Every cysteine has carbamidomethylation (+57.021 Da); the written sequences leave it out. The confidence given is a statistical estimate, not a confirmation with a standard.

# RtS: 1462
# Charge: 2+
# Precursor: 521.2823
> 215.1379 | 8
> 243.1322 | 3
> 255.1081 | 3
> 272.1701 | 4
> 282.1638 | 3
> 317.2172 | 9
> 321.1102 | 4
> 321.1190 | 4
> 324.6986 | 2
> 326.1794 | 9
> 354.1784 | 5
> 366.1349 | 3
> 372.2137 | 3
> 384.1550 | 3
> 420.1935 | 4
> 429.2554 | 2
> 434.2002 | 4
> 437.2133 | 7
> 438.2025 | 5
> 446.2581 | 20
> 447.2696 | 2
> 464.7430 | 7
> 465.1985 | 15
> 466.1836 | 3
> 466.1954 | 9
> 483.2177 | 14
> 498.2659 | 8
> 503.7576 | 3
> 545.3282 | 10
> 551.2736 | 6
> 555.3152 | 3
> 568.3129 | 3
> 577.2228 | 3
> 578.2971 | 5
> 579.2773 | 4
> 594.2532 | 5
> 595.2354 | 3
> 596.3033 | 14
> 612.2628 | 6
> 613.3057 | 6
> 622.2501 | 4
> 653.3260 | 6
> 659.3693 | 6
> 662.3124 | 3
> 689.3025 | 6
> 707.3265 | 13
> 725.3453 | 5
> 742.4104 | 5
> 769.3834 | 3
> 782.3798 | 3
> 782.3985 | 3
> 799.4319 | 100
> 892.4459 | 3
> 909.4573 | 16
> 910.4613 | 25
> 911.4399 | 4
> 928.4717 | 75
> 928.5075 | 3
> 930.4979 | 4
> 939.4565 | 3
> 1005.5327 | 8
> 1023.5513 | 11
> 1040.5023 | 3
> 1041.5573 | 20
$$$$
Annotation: 317.2172 -> y3 | 446.2581 -> y4 | 545.3282 -> y5 | 659.3693 -> y6 | 742.4104 -> y7 | 799.4319 -> y8 | 928.4717 -> y9 | 464.7430 -> y9++ | 243.1322 -> b2 | 596.3033 -> b6 | 725.3453 -> b7 | 782.3985 -> y8-NH3 | 910.4613 -> y9-H2O | 911.4399 -> y9-NH3 | 578.2971 -> b6-H2O | 579.2773 -> b6-NH3 | 707.3265 -> b7-H2O | 215.1379 -> a2 | 1041.5573 -> precursor | 255.1081 -> GT[-18.0106]N internal | 354.1784 -> GT[-18.0106]NV internal
Sequences that fit:
1. LEGT[-18.0106]NVELGK | 0.90
PTMs: dehydration on T4
Formula: C45H76N12O16
Monoisotopic mass: 1040.5502 Da
Precursor error: -0.2 ppm
Share of listed intensity explained: 61%
Bond coverage: 7 of 9
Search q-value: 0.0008
Organism: Caulobacter vibrioides
Neutral mass: 1040.550 Da

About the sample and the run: Source organism: Caulobacter vibrioides NA1000. The sample: strain: NA1000; material: whole cells. Proteolysis: trypsin. The spectra were recorded on timsTOF Pro.